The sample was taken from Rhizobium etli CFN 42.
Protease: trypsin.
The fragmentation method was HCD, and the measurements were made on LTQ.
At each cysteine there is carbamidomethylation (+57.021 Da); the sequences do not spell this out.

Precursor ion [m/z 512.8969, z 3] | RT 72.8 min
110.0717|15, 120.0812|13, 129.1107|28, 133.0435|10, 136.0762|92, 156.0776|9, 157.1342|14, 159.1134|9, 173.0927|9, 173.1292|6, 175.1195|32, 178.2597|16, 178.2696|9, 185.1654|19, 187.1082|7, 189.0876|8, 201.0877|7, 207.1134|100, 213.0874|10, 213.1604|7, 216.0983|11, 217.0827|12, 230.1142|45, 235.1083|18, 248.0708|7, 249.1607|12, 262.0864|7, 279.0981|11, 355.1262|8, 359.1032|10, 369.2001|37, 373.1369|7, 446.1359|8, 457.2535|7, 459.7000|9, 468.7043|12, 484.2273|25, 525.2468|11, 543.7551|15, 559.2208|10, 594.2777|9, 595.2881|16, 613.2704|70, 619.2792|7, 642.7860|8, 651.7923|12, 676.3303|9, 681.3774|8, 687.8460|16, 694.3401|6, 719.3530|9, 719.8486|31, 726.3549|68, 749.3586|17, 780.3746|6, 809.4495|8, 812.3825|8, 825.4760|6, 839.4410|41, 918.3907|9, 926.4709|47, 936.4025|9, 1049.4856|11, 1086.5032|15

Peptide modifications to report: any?
No.

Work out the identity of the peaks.
175.1195 (y1 +R), 369.2001 (y3 +GH), 484.2273 (y4 +D), 613.2704 (y5 +E), 726.3549 (y6 +I), 839.4410 (y7 +L), 926.4709 (y8 +S), 1086.5032 (y9 +C), 543.7551 (y9^2+), 594.2777 (y10^2+ +T), 651.7923 (y11^2+ +D), 235.1083 (b2 +AY), 642.7860 (y11-H2O^2+), 207.1134 (a2), 189.0876 (internal DT-CO), 217.0827 (internal DT), 248.0708 (internal CS), 262.0864 (internal TC), 279.0981 (internal YD), 110.0717 (immonium H), 133.0435 (immonium C(cam)), 136.0762 (immonium Y)

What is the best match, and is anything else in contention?
#1 AYDTCSLIEDGHR - secure

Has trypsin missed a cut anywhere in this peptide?
Missed cleavages: none.